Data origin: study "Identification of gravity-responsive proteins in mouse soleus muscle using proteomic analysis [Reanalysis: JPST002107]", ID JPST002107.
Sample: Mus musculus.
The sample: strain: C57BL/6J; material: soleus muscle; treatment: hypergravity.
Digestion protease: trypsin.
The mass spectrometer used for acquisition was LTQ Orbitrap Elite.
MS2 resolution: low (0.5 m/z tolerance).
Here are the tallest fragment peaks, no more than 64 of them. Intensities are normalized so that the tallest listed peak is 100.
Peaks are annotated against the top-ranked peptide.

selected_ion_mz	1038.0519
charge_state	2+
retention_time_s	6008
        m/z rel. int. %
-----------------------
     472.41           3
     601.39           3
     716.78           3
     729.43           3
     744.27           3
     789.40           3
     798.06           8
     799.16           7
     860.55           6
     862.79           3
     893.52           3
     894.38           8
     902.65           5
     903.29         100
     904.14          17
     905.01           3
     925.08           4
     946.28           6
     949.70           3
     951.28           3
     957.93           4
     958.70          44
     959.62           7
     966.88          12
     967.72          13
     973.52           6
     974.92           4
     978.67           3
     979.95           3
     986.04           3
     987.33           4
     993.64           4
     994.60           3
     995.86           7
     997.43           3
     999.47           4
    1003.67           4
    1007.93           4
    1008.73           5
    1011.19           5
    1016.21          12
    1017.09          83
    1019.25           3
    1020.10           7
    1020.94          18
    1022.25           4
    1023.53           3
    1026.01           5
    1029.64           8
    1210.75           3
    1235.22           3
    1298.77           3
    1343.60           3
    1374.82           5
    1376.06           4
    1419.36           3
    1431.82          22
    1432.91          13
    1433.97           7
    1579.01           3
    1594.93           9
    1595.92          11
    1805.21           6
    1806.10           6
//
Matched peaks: 472.41 (y4), 601.39 (y5 +E), 729.43 (y6 +K), 860.55 (y7 +M), 1374.82 (y12), 1431.82 (y13 +G), 1594.93 (y14 +Y), 798.06 (y14++), 903.29 (y16++ +PI), 966.88 (y17++ +Q), 973.52 (b9), 1432.91 (y13 iso1), 1595.92 (y14 iso1)
Best candidate: [Carbamyl]-VQPIYGGTNEIMKELIAR 85%
Calculated monoisotopic mass: 2074.0881 Da | Mass error: +0.5 ppm | Bonds covered: 10 of 17 | Protein match: Long-chain specific acyl-CoA dehydrogenase, mitochondrial (Acadl, P51174) | Position in protein: 407-424 | Neutral mass: 2074.089 Da